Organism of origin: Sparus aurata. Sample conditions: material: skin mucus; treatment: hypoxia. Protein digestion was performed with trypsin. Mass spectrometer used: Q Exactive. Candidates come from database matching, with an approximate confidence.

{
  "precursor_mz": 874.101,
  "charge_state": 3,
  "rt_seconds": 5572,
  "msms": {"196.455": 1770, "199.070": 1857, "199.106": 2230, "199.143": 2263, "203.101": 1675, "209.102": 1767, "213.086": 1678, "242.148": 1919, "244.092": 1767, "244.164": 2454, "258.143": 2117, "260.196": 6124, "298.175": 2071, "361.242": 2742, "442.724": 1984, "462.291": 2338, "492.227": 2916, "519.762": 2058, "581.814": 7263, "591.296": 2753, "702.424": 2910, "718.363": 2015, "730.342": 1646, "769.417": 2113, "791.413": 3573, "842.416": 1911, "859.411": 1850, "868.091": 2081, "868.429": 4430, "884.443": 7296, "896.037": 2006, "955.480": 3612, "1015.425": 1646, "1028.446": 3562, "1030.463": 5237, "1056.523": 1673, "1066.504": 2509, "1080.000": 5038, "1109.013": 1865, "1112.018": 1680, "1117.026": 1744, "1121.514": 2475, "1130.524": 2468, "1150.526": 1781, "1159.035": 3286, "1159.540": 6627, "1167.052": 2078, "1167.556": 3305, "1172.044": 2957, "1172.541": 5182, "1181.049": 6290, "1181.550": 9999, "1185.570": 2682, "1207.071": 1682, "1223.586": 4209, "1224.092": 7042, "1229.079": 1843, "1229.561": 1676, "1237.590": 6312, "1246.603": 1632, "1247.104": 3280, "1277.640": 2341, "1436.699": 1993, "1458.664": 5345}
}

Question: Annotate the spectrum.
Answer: int. TT (203.101) | b2 (242.148) | y2 (260.196) | y3 (361.242) | b7^2 (442.724) | y4 (462.291) | b9-H2O^2 (519.762) | y10^2 (581.814) | y13^2 (718.363) | b6 (769.417) | precursor-H2O^3 (868.091) | precursor-NH3^3 (868.429) | b7 (884.443) | b8 (955.480) | b18^2 (1030.463) | b9 (1056.523) | b19^2 (1080.000) | y20^2 (1112.018) | b20-H2O^2 (1121.514) | b20^2 (1130.524) | b10-H2O (1167.556) | b21-H2O^2 (1172.044) | b21-NH3^2 (1172.541) | b21^2 (1181.049) | y21-NH3^2 (1181.550) | b10 (1185.570) | b22-NH3^2 (1229.079) | b22^2 (1237.590) | y11 (1277.640) | b13 (1458.664)

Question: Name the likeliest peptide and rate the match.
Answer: LQRELEDATESADAMNREVTTLK
Match confidence: firm

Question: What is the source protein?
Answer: Myosin-9 (MYH9, A0A671YF00), residues 1910 to 1932.

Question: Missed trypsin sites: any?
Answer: 2 missed, following R3 and R17.

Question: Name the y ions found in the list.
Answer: y2, y3, y4, y10, y11, y13 and y20.

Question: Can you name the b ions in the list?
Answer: b2, b6, b7, b8, b9, b10, b13, b18, b19, b20, b21 and b22.